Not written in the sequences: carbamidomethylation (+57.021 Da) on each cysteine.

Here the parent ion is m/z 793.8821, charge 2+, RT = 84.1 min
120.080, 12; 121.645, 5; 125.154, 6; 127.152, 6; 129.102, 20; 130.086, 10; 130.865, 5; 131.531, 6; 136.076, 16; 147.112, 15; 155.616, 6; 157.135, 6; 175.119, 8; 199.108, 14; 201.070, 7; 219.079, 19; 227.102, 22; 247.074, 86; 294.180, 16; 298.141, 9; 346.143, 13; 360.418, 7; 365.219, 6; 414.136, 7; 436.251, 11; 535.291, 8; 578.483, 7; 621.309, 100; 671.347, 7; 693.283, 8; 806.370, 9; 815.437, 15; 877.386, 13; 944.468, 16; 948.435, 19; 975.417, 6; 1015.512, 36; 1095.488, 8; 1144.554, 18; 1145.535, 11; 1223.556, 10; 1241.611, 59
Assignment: MDVPEAEEHLAAFK
Certainty: near certain, 99%
PTMs: none; Calculated monoisotopic mass: 1585.7446 Da; Precursor error: +3.2 ppm; Bond coverage: 10 of 13; Source protein: GTPase Obg (obgE, A0ABM5LZJ7); Location: 284-297; Species: Bacillus atrophaeus; Observed mass: 1585.750 Da; Residues whose order the peaks leave open: M1-D2, E8-L10
Peak assignments: 120.080 imm(F); 129.102 y1-H2O; 130.086 y1-NH3; 147.112 y1; 199.108 internal PE-CO; 219.079 a2; 227.102 internal PE; 247.074 b2; 294.180 y2; 298.141 internal PEA; 346.143 b3; 365.219 y3; 436.251 y4; 621.309 y11++; 693.283 internal PEAEEH; 815.437 y7; 944.468 y8; 1015.512 y9; 1144.554 y10; 1241.611 y11

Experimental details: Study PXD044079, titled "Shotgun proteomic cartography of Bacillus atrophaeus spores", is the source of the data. Taxon: Bacillus atrophaeus ATCC 9372. Conditions of this sample: strain: ATCC 9372; material: spores; extract: SDS-PAGE single band, trypsin digest. Proteins were digested with trypsin. Measurements were performed with Q Exactive HF as the instrument.